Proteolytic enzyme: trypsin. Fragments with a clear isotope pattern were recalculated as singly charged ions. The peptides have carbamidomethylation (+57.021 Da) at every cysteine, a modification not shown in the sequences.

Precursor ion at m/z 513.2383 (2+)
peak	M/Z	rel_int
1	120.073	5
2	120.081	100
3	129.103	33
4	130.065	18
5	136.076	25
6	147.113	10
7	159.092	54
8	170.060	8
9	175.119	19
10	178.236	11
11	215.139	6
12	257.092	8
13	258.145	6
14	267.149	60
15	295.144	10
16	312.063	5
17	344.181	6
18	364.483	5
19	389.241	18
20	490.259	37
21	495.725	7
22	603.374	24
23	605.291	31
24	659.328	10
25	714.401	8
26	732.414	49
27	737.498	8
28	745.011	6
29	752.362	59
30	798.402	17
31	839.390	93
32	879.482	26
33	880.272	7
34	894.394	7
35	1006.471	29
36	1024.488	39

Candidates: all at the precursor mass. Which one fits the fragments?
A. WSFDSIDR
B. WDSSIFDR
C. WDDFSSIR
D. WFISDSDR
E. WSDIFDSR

It's A: WSFDSIDR. Matching b and y ions: 5 for A, 2 for B, 2 for C, 2 for D and 3 for E.

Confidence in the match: almost certain, 99%
Peak assignments: immonium F at 120.081 | immonium W at 159.092 | y1 at 175.119 | y4 at 490.259 | y5 at 605.291 | y6 at 752.362 | y7 at 839.390